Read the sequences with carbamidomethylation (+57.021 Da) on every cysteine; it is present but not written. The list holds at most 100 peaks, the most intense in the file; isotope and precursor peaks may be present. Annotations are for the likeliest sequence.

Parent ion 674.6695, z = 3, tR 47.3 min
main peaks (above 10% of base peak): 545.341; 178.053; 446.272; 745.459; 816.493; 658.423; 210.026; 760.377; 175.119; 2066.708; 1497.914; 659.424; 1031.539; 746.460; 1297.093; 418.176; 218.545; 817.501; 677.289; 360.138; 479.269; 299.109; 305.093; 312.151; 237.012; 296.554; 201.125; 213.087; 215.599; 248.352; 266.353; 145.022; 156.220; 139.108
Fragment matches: 175.119 [y1]; 446.272 [y4]; 545.341 [y5]; 658.423 [y6]; 745.459 [y7]; 816.493 [y8]; 201.125 [b2]; 418.176 [b4]; 305.093 [SGC internal]; 360.138 [TEE internal]; 659.424 [y6 13C]; 746.460 [y7 13C]; 817.501 [y8 13C]
Ranked matches:
#1 LSGCLVTEEGCASLVSALR (confidence 0.90)
Mods: only the fixed ones
Calculated monoisotopic mass: 2020.9922 Da
Error: -2.7 ppm
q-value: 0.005
Measured neutral mass: 2020.987 Da

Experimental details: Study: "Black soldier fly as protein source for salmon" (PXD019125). Source species: Salmo salar. Sample details: material: skin mucus; time: 7 weeks of feeding. The enzyme used for digestion was trypsin. Precursors were fragmented using HCD; instrument: Q Exactive.